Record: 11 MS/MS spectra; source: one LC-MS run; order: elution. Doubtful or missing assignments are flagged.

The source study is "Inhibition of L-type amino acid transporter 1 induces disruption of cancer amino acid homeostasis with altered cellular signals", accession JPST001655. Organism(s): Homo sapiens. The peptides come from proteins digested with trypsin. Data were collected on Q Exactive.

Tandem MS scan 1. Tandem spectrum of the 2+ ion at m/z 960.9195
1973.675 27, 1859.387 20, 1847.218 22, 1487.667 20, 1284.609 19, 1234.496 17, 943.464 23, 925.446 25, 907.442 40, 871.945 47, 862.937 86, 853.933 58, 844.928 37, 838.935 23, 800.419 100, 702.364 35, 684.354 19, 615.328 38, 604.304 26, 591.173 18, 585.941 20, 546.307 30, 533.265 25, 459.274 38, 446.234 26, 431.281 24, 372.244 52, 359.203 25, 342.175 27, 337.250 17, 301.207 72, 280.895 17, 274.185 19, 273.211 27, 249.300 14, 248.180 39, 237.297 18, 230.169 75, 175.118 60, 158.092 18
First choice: [TMT6plex]-AASSSS[Phospho]PGS[Phospho]PVASSPSR (confidence 0.55); else [TMT6plex]-AASSS[Phospho]SPGS[Phospho]PVASSPSR (confidence 0.40)
These differ only in where the modification sits.
Fragment annotation (best match): y1 +R = 175.118, y3 +PS = 359.203, y4 +S = 446.234, y5 +S = 533.265, y6 +A = 604.304, y8 +PV = 800.419, b1 +[TMT6plex]-A = 301.207, b2 +A = 372.244, b3 +S = 459.274, b4 +S = 546.307, y1-17 = 158.092, y3-17 = 342.175, b5-18 = 615.328, b6-98 = 702.364, a1 = 273.211, a3 = 431.281, intact tag = 230.169

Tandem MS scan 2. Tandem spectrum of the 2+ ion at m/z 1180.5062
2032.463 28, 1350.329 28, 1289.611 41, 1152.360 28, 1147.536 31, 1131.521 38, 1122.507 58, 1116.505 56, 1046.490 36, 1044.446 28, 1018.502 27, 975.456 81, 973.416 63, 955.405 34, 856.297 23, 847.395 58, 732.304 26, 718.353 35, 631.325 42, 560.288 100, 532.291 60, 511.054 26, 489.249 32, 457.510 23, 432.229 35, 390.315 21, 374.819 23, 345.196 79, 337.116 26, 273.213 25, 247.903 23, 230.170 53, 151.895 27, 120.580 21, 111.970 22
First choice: [TMT6plex]-DSGAASEQATAAPNPC[Carbamidomethyl]SSS[Phospho]SR (confidence 0.30); else [TMT6plex]-DSGAASEQATAAPNPC[Carbamidomethyl]S[Phospho]SSSR (confidence 0.25); else [TMT6plex]-DSGAASEQATAAPNPC[Carbamidomethyl]SS[Phospho]SSR (confidence 0.25); else [TMT6plex]-DSGAASEQATAAPNPC[Carbamidomethyl]SSSS[Phospho]R (confidence 0.20)
These differ only in where the modification sits.
Fragment annotation (best match): b1 +[TMT6plex]-D = 345.196, b2 +S = 432.229, b3 +G = 489.249, b4 +A = 560.288, b5 +A = 631.325, b6 +S = 718.353, b7 +E = 847.395, b8 +Q = 975.456, b9 +A = 1046.490, b10 +T = 1147.536, b12 +AA = 1289.611, y9-98 = 973.416, y10-98 = 1044.446, a4 = 532.291, a9 = 1018.502, precursor-98^2+ = 1131.521, intact tag = 230.170

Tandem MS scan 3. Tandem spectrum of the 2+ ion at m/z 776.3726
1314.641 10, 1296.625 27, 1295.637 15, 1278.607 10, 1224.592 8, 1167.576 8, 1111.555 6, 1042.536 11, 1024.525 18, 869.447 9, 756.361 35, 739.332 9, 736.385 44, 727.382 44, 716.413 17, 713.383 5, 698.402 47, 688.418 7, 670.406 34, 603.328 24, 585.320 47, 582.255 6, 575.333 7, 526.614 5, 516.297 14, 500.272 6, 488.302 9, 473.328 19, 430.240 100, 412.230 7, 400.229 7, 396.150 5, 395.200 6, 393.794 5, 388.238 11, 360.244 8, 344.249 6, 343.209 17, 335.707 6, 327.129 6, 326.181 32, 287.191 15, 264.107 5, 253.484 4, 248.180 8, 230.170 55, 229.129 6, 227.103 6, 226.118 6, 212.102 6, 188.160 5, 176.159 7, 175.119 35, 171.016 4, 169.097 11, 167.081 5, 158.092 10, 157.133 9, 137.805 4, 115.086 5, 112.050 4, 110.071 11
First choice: [TMT6plex]-GTQS[Phospho]IPNDSPAR (confidence 0.98)
Fragment annotation: y1 +R = 175.119, y3 +PA = 343.209, y4 +S = 430.240, y7 +PND = 756.361, y8 +I = 869.447, b1 +[TMT6plex]-G = 287.191, b2 +T = 388.238, b3 +Q = 516.297, y1-17 = 158.092, y2-17 = 229.129, y3-17 = 326.181, y4-18 = 412.230, y7-17 = 739.332, y11-98 = 1167.576, b4-98 = 585.320, b5-98 = 698.402, b8-98 = 1024.525, b9-98 = 1111.555, a2 = 360.244, a3 = 488.302, precursor-98^2+ = 727.382, internal-PA = 169.097, internal-PN = 212.102, internal-PND = 327.129, internal-PNDSPA = 582.255, intact tag = 230.170

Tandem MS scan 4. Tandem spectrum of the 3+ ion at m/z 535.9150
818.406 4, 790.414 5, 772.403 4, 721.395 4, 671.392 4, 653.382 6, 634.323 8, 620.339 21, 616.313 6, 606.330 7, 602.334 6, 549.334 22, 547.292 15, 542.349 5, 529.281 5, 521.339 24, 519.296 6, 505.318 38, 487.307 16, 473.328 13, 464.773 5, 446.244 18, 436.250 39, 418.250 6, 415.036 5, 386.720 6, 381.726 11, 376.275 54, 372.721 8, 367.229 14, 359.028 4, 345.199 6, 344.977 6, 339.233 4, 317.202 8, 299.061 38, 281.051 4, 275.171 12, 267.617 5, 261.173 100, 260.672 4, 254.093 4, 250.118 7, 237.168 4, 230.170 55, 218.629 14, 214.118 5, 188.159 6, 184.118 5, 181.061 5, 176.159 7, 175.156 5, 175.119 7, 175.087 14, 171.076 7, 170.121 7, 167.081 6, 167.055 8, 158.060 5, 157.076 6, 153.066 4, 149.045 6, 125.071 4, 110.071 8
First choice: [TMT6plex]-HS[Phospho]LAS[Phospho]TDEK[TMT6plex] (confidence 0.90); else [TMT6plex]-HS[Phospho]LAST[Phospho]DEK[TMT6plex] (confidence 0.05)
These differ only in where the modification sits.
Fragment annotation (best match): y1 +K[TMT6plex] = 376.275, y2 +E = 505.318, y3 +D = 620.339, y4 +T = 721.395, b1 +[TMT6plex]-H = 367.229, b1^2+ = 184.118, b2^2+ +S[Phospho] = 267.617, y2-18 = 487.307, y3-18 = 602.334, y5-98 = 790.414, b2-98 = 436.250, b2-98^2+ = 218.629, b3-98 = 549.334, b3-98^2+ = 275.171, a1 = 339.233, H immonium = 110.071, intact tag = 230.170

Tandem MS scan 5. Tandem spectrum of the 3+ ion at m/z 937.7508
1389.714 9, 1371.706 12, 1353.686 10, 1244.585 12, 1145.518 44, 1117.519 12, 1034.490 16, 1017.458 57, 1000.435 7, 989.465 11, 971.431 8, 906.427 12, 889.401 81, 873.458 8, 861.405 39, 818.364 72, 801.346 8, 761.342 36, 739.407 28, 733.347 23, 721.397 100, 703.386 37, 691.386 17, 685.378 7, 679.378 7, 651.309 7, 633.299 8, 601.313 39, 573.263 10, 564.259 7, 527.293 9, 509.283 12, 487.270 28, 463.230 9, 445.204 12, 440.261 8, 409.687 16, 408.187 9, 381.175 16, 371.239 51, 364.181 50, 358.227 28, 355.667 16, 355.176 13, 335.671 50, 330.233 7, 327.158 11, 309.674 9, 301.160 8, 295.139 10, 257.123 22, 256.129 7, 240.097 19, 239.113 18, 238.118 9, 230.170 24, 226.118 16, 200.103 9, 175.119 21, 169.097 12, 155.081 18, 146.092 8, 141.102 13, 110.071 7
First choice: [TMT6plex]-QENC[Carbamidomethyl]GAQQVPAGPGTST[Phospho]PPSS[Phospho]PVR (confidence 0.75); else [TMT6plex]-QENC[Carbamidomethyl]GAQQVPAGPGTS[Phospho]TPPSS[Phospho]PVR (confidence 0.10); else [TMT6plex]-QENC[Carbamidomethyl]GAQQVPAGPGT[Phospho]STPPSS[Phospho]PVR (confidence 0.10)
These differ only in where the modification sits.
Fragment annotation (best match): y1 +R = 175.119, y3 +PV = 371.239, b1 +[TMT6plex]-Q = 358.227, b2 +E = 487.270, b3 +N = 601.313, b4 +C[Carbamidomethyl] = 761.342, b5 +G = 818.364, b6 +A = 889.401, b7 +Q = 1017.458, b8 +Q = 1145.518, b9 +V = 1244.585, y4-98 = 440.261, y5-98 = 527.293, y7-98 = 721.397, b7-17 = 1000.435, a1 = 330.233, a4 = 733.347, a6 = 861.405, a7 = 989.465, a8 = 1117.519, internal-PA-28 = 141.102, internal-GP = 155.081, internal-PA = 169.097, internal-AQ = 200.103, internal-PAG = 226.118, internal-PGT-18 = 238.118, internal-PGT = 256.129, internal-QQ = 257.123, intact tag = 230.170

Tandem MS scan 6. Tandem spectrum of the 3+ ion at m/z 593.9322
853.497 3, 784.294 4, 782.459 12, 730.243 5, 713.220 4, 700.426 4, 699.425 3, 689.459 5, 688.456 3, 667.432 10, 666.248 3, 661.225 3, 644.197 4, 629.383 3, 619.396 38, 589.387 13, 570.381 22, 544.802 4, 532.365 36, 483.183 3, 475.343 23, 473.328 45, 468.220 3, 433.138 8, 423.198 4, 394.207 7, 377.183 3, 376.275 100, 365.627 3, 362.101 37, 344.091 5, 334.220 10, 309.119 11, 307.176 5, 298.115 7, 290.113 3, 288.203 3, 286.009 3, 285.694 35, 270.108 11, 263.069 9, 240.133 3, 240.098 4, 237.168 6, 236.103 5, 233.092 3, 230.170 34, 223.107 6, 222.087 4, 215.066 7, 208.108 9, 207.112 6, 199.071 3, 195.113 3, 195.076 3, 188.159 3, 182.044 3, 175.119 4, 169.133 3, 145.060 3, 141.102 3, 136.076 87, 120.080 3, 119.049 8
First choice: [Acetyl]-GDM[Oxidation]ANNS[Phospho]VAYSGVK[TMT6plex] (confidence 0.99)
Fragment annotation: y1 +K[TMT6plex] = 376.275, y2 +V = 475.343, y3 +G = 532.365, y4 +S = 619.396, y5 +Y = 782.459, y6 +A = 853.497, b2 +[Acetyl]-GD = 215.066, b3 +M[Oxidation] = 362.101, b4 +A = 433.138, b6 +NN = 661.225, b3-18 = 344.091, b5-64 = 483.183, b6-17 = 644.197, b7-98 = 730.243, internal-SG = 145.060, internal-DM[Oxidation] = 263.069, Y immonium = 136.076, intact tag = 230.170

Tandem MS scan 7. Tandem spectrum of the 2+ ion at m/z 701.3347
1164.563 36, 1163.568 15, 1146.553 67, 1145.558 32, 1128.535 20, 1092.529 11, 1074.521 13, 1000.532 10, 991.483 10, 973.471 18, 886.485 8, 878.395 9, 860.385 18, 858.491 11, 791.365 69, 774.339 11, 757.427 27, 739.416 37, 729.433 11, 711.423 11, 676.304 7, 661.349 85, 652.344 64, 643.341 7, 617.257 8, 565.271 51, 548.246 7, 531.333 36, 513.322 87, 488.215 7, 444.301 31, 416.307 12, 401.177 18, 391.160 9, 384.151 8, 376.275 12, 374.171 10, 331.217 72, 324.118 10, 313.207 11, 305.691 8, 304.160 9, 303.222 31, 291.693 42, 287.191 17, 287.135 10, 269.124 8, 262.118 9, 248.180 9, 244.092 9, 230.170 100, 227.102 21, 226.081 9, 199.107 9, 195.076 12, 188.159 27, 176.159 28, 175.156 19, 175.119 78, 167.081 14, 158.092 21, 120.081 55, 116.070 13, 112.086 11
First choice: [TMT6plex]-TLS[Phospho]PEFNER (confidence 0.99)
Fragment annotation: y1 +R = 175.119, y2 +E = 304.160, y4 +FN = 565.271, y6 +PE = 791.365, b1 +[TMT6plex]-T = 331.217, b2 +L = 444.301, y1-17 = 158.092, y2-17 = 287.135, y3-17 = 401.177, y4-17 = 548.246, y5-18 = 676.304, y6-17 = 774.339, y7-98 = 860.385, y8-98 = 973.471, b3-98 = 513.322, b5-98 = 739.416, b6-98 = 886.485, b7-98 = 1000.532, a1 = 303.222, a2 = 416.307, precursor-98^2+ = 652.344, internal-PE-28 = 199.107, internal-NE-18 = 226.081, internal-PE = 227.102, internal-NE = 244.092, internal-FN = 262.118, internal-PEF = 374.171, internal-EFN = 391.160, internal-PEFN = 488.215, internal-PEFNE = 617.257, R-17 immonium = 112.086, F immonium = 120.081, intact tag = 230.170

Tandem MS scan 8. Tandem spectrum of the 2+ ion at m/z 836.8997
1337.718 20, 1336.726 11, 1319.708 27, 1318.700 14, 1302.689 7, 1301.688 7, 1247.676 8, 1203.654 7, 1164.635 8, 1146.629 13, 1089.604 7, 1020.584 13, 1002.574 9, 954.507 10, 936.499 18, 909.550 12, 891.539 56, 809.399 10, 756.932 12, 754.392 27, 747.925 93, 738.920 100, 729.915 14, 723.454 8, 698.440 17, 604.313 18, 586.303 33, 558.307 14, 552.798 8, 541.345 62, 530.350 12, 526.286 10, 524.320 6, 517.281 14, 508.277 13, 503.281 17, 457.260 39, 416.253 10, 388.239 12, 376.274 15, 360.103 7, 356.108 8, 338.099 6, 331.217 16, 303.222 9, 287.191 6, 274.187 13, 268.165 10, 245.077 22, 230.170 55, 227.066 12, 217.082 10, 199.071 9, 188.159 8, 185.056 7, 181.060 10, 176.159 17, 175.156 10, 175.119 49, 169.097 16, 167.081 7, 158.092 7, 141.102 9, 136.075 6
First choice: [TMT6plex]-TGS[Phospho]EPALS[Phospho]PAVVR (confidence 0.99)
Fragment annotation: y1 +R = 175.119, y2 +V = 274.187, y5 +PAV = 541.345, b1 +[TMT6plex]-T = 331.217, b2 +G = 388.239, y1-17 = 158.092, y5-17 = 524.320, y7-98 = 723.454, y9-98 = 891.539, y10-98 = 1020.584, b3-98 = 457.260, b4-98 = 586.303, b6-98 = 754.392, a1 = 303.222, internal-PAV = 268.165, intact tag = 230.170

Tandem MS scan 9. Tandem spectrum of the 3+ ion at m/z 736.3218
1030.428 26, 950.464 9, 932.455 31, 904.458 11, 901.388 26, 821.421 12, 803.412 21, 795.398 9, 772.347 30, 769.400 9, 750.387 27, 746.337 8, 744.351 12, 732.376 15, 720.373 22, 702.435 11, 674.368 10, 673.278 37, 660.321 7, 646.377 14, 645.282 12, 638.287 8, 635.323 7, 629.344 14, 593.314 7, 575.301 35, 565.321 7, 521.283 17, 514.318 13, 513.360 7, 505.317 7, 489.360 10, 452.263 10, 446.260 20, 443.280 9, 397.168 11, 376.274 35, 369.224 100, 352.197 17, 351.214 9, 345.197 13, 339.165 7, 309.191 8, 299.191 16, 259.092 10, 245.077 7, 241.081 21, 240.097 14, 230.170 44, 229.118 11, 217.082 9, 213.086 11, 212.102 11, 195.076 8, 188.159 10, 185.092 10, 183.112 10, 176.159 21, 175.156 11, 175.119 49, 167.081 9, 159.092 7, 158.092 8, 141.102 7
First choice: [TMT6plex]-S[Phospho]FEVEEVETPNST[Phospho]PPR (confidence 0.85); else [TMT6plex]-S[Phospho]FEVEEVET[Phospho]PNSTPPR (confidence 0.05); else [TMT6plex]-S[Phospho]FEVEEVETPNS[Phospho]TPPR (confidence 0.05)
These differ only in where the modification sits.
Fragment annotation (best match): y1 +R = 175.119, y3 +PP = 369.224, b1 +[TMT6plex]-S[Phospho] = 397.168, b3 +FE = 673.278, b4 +V = 772.347, b5 +E = 901.388, b6 +E = 1030.428, y1-17 = 158.092, y3-18 = 351.214, y3-17 = 352.197, y4-98 = 452.263, y7-98 = 750.387, b2-98 = 446.260, b3-98 = 575.301, b4-98 = 674.368, b5-98 = 803.412, b6-98 = 932.455, a3 = 645.282, a4 = 744.351, internal-PN = 212.102, internal-EV = 229.118, internal-EE-18 = 241.081, internal-EE = 259.092, intact tag = 230.170

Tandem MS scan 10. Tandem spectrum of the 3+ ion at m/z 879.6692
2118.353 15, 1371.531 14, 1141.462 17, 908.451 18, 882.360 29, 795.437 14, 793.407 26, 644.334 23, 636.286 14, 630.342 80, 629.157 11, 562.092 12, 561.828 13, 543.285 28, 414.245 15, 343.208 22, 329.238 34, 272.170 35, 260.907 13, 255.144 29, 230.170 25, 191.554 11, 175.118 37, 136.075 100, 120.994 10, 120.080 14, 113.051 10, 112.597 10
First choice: [TMT6plex]-VWDYNY[Phospho]DDESDS[Phospho]DTEAAPR (confidence 0.40); else [TMT6plex]-VWDYNYDDES[Phospho]DS[Phospho]DTEAAPR (confidence 0.35); else [TMT6plex]-VWDYNY[Phospho]DDES[Phospho]DSDTEAAPR (confidence 0.20)
These differ only in where the modification sits.
Fragment annotation (best match): y1 +R = 175.118, y2 +P = 272.170, y3 +A = 343.208, y4 +A = 414.245, y5 +E = 543.285, y6 +T = 644.334, b1 +[TMT6plex]-V = 329.238, b3 +WD = 630.342, b4 +Y = 793.407, y2-17 = 255.144, Y immonium = 136.075, intact tag = 230.170

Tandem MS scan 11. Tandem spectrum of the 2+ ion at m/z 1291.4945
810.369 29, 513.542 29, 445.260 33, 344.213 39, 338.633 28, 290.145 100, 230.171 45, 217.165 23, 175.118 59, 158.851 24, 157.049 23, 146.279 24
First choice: [TMT6plex]-NTFT[Phospho]AWSDEES[Phospho]DYEIDDR (confidence 0.40); else [TMT6plex]-NTFT[Phospho]AWS[Phospho]DEESDYEIDDR (confidence 0.30); else [TMT6plex]-NTFTAWS[Phospho]DEES[Phospho]DYEIDDR (confidence 0.15)
These differ only in where the modification sits.
Fragment annotation (best match): y1 +R = 175.118, y2 +D = 290.145, y6 = 810.369, b1 +[TMT6plex]-N = 344.213, b2 +T = 445.260, intact tag = 230.171